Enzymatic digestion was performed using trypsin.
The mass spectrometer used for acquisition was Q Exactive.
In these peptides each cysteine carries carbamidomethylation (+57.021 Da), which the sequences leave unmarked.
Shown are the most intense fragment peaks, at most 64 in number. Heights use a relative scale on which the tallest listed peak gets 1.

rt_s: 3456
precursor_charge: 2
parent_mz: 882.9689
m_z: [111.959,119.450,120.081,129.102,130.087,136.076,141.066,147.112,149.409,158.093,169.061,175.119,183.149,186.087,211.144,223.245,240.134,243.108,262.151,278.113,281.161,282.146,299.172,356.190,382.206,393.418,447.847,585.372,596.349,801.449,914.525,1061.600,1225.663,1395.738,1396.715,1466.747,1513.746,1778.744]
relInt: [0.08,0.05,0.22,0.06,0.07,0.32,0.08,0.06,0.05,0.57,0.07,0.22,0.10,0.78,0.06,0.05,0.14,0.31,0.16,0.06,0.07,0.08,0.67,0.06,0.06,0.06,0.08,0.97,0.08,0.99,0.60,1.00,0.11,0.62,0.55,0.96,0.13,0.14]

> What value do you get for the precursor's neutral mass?
(m/z − 1.00728) × 2 = 1763.923 Da.

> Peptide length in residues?
It contains 16 residues.

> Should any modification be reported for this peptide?
No, there is none to report.

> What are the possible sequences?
{"NALAGNYFISEPIISR": "high"}

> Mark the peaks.
Imm-F = 120.081, Imm-Y = 136.076, a2 = 158.093, b2-NH3 = 169.061, y1 = 175.119, int(PI-CO) = 183.149, b2 = 186.087, int(PI) = 211.144, int(AGN) = 243.108, y2 = 262.151, int(NY) = 278.113, b3-H2O = 281.161, b3-NH3 = 282.146, b3 = 299.172, y5 = 585.372, y7 = 801.449, y8 = 914.525, y9 = 1061.600, y12 = 1395.738, y13 = 1466.747

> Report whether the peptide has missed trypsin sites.
Missed cleavages: none.

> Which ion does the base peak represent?
You are looking at y9 at m/z 1061.600, which corresponds to the last 9 residues (FISEPIISR), charge 1+.

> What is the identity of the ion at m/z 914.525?
The ion at m/z 914.525 is y8, corresponding to the last 8 residues (ISEPIISR), charge 1+.

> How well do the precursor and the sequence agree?
Since the calculated m/z is 882.9676, the error works out to +1.5 ppm.